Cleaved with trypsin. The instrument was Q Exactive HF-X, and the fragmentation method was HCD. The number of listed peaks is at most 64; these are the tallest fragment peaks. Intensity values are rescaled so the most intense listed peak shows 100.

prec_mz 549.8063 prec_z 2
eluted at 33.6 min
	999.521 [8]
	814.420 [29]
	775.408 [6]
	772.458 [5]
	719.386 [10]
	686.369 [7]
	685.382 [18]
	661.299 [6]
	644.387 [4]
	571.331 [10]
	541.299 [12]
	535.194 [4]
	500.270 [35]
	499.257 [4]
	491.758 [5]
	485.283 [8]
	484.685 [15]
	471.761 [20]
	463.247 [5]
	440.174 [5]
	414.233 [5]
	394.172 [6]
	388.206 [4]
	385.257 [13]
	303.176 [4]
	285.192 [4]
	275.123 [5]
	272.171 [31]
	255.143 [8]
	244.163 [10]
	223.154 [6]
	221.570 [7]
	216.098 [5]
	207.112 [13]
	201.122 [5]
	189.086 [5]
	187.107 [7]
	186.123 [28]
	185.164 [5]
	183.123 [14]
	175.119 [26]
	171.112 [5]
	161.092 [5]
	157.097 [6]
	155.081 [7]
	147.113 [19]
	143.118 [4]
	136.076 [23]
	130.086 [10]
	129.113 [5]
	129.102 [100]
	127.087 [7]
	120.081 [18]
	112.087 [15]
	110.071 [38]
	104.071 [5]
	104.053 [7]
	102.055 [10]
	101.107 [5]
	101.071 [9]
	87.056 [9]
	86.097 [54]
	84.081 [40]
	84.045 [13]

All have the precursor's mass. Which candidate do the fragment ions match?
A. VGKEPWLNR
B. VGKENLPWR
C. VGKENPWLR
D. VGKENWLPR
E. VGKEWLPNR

Answer: D
The b and y ion matches total 9 for A, 10 for B, 10 for C, 12 for D and 9 for E.

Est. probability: 99%
Ions assigned: 84.045 (immonium E-H2O), 84.081 (immonium K-NH3), 86.097 (immonium L/I), 87.056 (immonium N), 101.107 (immonium K), 102.055 (immonium E), 112.087 (immonium R-NH3), 129.102 (a2+), 129.113 (immonium R), 157.097 (b2+), 175.119 (y1+), 186.123 (GK internal), 255.143 (y2-NH3+), 272.171 (y2+), 285.192 (b3+), 385.257 (y3+), 414.233 (b4+), 463.247 (y7-NH3++), 471.761 (y7++), 491.758 (y8-NH3++), 500.270 (y8++), 541.299 (precursor-NH3++), 571.331 (y4+), 685.382 (y5+), 814.420 (y6+), 999.521 (y8+)